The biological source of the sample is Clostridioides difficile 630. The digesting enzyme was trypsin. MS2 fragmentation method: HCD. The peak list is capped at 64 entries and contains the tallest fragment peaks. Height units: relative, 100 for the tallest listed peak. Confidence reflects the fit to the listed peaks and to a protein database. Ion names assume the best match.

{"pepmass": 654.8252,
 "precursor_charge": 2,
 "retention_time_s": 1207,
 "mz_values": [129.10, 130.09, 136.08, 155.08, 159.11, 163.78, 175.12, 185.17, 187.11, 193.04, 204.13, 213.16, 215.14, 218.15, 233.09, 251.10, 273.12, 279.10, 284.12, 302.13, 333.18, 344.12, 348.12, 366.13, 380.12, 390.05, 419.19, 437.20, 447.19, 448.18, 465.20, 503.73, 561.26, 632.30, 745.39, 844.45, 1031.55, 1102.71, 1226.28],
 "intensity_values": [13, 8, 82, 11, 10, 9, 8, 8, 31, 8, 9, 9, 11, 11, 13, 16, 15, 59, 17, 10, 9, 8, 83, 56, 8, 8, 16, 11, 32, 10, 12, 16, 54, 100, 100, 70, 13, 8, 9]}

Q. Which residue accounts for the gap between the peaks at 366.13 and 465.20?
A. Spacing 99.07 -> valine (V), residue mass 99.07.

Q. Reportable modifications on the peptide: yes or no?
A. Modifications to report: none.

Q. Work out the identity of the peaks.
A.
ion	m/z
y2+	218.15
y3+	333.18
y6+	561.26
y7+	632.30
y8+	745.39
y9+	844.45
b2+	279.10
b3+	366.13
b4+	465.20
y1-H2O+	129.10
y1-NH3+	130.09
b3-H2O+	348.12
b4-H2O+	447.19
a2+	251.10
a4+	437.20
int(SV-CO)	159.11
int(VI-CO)	185.17
int(SV)	187.11
int(VI)	213.16
int(DSV-H2O)	284.12
int(DSV)	302.13
immonium Y	136.08

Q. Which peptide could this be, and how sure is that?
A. YDSVVIAGGNDAK (prob. 0.99)

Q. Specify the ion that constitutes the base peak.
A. At m/z 632.30: y7+, corresponding to the last 7 residues (AGGNDAK), charge 1+.

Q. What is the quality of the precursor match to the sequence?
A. m/z calculated: 654.8251. Resulting error: +0.1 ppm.

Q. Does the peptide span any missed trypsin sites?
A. No site was missed.